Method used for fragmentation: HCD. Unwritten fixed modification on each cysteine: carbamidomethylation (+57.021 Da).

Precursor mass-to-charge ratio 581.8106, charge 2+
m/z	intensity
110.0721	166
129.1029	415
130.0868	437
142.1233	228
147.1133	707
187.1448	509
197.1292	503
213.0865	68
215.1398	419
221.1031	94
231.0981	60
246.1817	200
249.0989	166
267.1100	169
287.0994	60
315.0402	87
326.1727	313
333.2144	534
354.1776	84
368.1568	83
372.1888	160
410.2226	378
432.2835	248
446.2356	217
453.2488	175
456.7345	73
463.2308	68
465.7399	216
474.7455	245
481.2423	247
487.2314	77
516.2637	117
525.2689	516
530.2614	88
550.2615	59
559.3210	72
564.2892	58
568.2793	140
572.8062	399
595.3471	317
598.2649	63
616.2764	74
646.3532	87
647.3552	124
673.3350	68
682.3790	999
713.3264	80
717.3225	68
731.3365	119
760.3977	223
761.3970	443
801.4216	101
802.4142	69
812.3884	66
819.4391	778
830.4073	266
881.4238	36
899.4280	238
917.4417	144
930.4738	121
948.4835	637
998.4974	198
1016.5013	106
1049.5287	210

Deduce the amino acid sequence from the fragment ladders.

Precursor: m/z 581.8106; charge: 2+; neutral mass: 1161.607 Da.

Take water plus a proton (19.018) as the start and read the y series from the C-terminus:
y1 147.1133: +128.0955 = K
y2 246.1817: +99.0684 = V
y3 333.2144: +87.0327 = S
y4 432.2835: +99.0691 = V
y5 595.3471: +163.0636 = Y
y6 682.3790: +87.0319 = S
y7 819.4391: +137.0601 = H
y8 948.4835: +129.0444 = E
y9 1049.5287: +101.0452 = T
Step from the final y ion to the whole peptide (MH+): 113.09 = L/I

b ladder, read from the N-terminal end, beginning with a proton (1.007):
b2 215.1398: +214.1325 = a gap that could be L/I + T
b4 481.2423: +266.1025 = a gap that could be E + H
b5 568.2793: +87.0370 = S
b6 731.3365: +163.0572 = Y
b7 830.4073: +99.0708 = V
b8 917.4417: +87.0344 = S
b9 1016.5013: +99.0596 = V
What remains between the final b ion and the whole peptide (MH+, less water)? 128.10 = K

The assignment is ITEHSYVSVK, and calculation gives its mass as 1161.603 Da. The masses do not tell L from I, so that choice is not read from the ladders.

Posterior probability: 0.99
Identified fragments:
110.0721 immonium H
129.1029 y1-H2O
130.0868 y1-NH3
147.1133 y1
187.1448 a2
197.1292 b2-H2O
213.0865 TE-H2O internal
215.1398 b2
231.0981 TE internal
246.1817 y2
249.0989 EH-H2O internal
267.1100 EH internal
326.1727 b3-H2O
333.2144 y3
368.1568 TEH internal
410.2226 y7 2+
432.2835 y4
453.2488 a4
463.2308 b4-H2O
465.7399 y8-H2O 2+
474.7455 y8 2+
481.2423 b4
487.2314 HSYV internal
516.2637 y9-H2O 2+
525.2689 y9 2+
550.2615 b5-H2O
568.2793 b5
572.8062 p-H2O 2+
595.3471 y5
682.3790 y6
713.3264 b6-H2O
731.3365 b6
801.4216 y7-H2O
802.4142 y7-NH3
819.4391 y7
830.4073 b7
899.4280 b8-H2O
917.4417 b8
930.4738 y8-H2O
948.4835 y8
998.4974 b9-H2O
1016.5013 b9
1049.5287 y9